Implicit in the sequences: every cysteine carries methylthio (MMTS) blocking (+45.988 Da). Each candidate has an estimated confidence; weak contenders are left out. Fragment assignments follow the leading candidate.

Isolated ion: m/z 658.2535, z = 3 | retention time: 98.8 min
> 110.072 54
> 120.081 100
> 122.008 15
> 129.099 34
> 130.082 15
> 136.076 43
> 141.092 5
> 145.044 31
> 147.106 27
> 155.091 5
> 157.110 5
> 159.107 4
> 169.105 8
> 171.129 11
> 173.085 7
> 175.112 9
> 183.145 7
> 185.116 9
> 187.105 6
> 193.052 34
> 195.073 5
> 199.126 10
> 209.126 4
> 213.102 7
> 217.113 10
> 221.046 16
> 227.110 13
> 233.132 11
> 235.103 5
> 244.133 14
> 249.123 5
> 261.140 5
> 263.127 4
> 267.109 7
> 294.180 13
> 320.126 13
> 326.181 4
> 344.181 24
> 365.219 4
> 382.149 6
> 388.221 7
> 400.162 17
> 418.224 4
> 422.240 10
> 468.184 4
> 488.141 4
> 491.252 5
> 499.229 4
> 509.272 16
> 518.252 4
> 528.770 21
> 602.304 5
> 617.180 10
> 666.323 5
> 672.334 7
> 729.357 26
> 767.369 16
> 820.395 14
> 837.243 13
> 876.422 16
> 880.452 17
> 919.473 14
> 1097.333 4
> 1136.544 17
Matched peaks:
  294.180 y2
  365.219 y3
  422.240 y4
  509.272 y5
  672.334 y6
  729.357 y7
  876.422 y8
  1136.544 y10
  1097.333 b9
  122.008 a1
  468.184 internal-SNHE
  488.141 internal-CSNH
  110.072 immonium H
  120.081 immonium F
  136.076 immonium Y
ID: CACSNHEPYFGYSGAFK (prob. 99%)
PTMs: only the fixed ones
Chemical formula: C86H117N21O25S4
Monoisotopic mass: 1971.7412 Da
Share of listed intensity explained: 38%
Bond coverage: 8 of 16
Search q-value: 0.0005
From protein: Serotransferrin (TF, Q29443)
Residues: 200-216
Measured neutral mass: 1971.739 Da

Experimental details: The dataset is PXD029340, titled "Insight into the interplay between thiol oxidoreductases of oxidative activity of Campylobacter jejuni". Sample from Campylobacter jejuni subsp. jejuni 81116. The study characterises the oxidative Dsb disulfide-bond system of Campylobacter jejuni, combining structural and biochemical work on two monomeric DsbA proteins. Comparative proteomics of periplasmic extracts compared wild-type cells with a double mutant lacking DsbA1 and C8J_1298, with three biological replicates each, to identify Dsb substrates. Sample conditions: strain: 81116; genome: CP000814; material: cells; extract: periplasmic proteins (osmotic shock, TCA precipitation); medium: BHI with 5% fetal bovine serum; time: 16-18 h; setting: microaerobic, 37 °C. Protein digestion was performed with trypsin. Analysis was carried out on Q Exactive.